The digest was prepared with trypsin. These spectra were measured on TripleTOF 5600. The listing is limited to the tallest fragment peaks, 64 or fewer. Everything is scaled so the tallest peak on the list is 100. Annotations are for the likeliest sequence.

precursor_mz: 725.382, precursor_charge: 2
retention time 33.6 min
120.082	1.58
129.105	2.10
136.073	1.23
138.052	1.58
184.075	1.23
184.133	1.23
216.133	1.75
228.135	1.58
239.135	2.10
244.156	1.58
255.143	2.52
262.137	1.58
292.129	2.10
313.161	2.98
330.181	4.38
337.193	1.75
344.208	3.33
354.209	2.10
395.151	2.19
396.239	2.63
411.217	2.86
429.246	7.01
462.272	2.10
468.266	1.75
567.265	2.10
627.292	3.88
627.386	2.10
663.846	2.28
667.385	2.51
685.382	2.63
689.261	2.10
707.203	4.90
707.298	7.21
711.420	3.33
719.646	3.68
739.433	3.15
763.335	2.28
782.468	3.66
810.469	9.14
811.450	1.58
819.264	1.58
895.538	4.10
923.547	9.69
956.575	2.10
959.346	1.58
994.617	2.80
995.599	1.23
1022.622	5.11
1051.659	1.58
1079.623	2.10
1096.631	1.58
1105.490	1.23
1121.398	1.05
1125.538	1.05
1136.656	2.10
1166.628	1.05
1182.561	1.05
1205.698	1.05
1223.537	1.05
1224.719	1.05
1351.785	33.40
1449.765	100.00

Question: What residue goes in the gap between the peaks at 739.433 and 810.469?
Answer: Subtraction gives 71.036, which matches the residue mass of alanine (A) (71.037).

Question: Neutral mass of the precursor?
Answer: The calculation (m/z − 1.00728) × 2 returns 1448.749 Da.

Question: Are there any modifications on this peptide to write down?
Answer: Yes. Reportable: phosphorylation on S13.

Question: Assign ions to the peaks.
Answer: 396.239 is b4, 739.433 is b7 +PFV, 810.469 is b8 +A, 923.547 is b9 +I, 462.272 is b9 2+, 1022.622 is b10 +V, 1079.623 is b11 +G, 1136.656 is b12 +G, 216.133 is y2-H3PO4, 330.181 is y4-H3PO4, 429.246 is y5-H3PO4, 956.575 is y10-H3PO4, 1205.698 is b13-H3PO4, 782.468 is a8, 1449.765 is prec, 120.082 is immonium F

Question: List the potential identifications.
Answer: APARPFVAIVGGS(ph)K [confident, 99%]

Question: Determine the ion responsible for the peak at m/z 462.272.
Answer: The peak at m/z 462.272 is the ion b9 2+, which here means the first 9 residues (APARPFVAI), charge 2+.

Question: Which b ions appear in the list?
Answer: b4, b7, b8, b9, b10, b11 and b12.

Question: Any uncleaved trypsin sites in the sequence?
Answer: Zero missed sites.